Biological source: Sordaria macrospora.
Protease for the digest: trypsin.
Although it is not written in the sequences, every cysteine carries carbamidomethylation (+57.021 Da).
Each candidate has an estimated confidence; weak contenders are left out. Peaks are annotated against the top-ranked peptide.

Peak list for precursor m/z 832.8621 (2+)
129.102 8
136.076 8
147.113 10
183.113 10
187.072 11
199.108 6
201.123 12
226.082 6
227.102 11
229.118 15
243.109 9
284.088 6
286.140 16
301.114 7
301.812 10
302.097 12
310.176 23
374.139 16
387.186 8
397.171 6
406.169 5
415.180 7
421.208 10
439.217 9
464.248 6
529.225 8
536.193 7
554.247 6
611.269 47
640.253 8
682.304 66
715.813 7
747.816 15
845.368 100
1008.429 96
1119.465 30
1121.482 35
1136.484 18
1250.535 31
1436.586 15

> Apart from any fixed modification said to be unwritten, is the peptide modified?
No modifications to list.

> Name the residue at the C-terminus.
Residue: lysine (K).

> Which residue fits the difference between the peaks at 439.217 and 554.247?
Spacing 115.030 -> aspartate (D), residue mass 115.027.

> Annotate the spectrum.
y1 +K = 147.113 | y2 +Y = 310.176 | y3 +E = 439.217 | y4 +D = 554.247 | y5 +G = 611.269 | y6 +A = 682.304 | y7 +Y = 845.368 | y8 +Y = 1008.429 | y9 +Q = 1136.484 | y10 +N = 1250.535 | y12 +GE = 1436.586 | b2 +LD = 229.118 | b3 +G = 286.140 | b4 +E = 415.180 | b5 +N = 529.225 | y1-H2O = 129.102 | y3-H2O = 421.208 | y9-NH3 = 1119.465 | b4-H2O = 397.171 | b6-NH3 = 640.253 | a2 = 201.123 | a4 = 387.186 | internal GE = 187.072 | internal NQ = 243.109 | internal DGE-H2O = 284.088 | internal GEN = 301.114 | internal DGE = 302.097 | internal NQY = 406.169 | immonium Y = 136.076

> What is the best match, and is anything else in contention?
LDGENQYYAGDEYK (prob. 0.99)

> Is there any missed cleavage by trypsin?
None were missed.

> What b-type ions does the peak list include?
b2, b3, b4 and b5.

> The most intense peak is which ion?
Peak m/z 845.368 -> y7: the last 7 residues (YAGDEYK), charge 1+.

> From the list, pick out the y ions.
y1, y2, y3, y4, y5, y6, y7, y8, y9, y10 and y12.